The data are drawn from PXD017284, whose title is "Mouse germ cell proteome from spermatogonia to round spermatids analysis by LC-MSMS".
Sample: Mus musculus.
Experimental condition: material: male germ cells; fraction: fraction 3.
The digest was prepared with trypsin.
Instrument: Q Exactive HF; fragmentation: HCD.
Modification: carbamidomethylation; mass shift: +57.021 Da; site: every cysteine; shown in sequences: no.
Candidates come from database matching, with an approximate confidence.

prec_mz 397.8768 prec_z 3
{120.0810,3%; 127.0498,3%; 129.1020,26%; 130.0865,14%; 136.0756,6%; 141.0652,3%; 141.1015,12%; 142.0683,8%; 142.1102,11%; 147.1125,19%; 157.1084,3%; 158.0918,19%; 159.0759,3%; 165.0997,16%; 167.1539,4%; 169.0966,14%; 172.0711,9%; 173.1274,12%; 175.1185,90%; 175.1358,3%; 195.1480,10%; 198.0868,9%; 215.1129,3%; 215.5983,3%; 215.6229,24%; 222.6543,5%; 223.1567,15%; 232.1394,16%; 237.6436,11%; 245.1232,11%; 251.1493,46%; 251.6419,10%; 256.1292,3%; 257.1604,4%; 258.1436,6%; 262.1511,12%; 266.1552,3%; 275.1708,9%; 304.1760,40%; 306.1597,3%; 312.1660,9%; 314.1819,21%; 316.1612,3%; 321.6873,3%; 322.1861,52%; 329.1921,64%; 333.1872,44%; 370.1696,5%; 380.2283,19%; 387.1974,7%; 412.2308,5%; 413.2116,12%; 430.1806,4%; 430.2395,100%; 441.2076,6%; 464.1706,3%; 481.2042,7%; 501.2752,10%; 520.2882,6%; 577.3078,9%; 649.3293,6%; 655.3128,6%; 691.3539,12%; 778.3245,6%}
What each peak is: 175.1185 y1 +R | 262.1511 y2 +S | 333.1872 y3 +A | 430.2395 y4 +P | 215.6229 y4++ | 501.2752 y5 +A | 387.1974 y8++ +TGN | 251.1493 b2 +HL | 322.1861 b3 +A | 520.2882 b5 +PT | 577.3078 b6 +G | 691.3539 b7 +N | 157.1084 y1-H2O | 158.0918 y1-NH3 | 245.1232 y2-NH3 | 316.1612 y3-NH3 | 412.2308 y4-H2O | 413.2116 y4-NH3 | 655.3128 y7-NH3 | 304.1760 b3-H2O | 251.6419 b5-H2O++ | 223.1567 a2 | 141.0652 int TG-H2O | 141.1015 int AP-CO | 159.0759 int TG | 169.0966 int AP | 172.0711 int GN | 256.1292 int PTG | 370.1696 int PTGN | 441.2076 int PTGNA
Proposed sequence: HLAPTGNAPASR
P(correct): 0.99
Alternative assignments: -
Modifications: none
Chemical formula: C50H82N18O16
Share of listed intensity explained: 63%
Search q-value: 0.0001
Source protein: Polyadenylate-binding protein (Pabpc4, Q6PHQ9)
Protein positions: 464-475
Residues the ladder does not order: H1-L2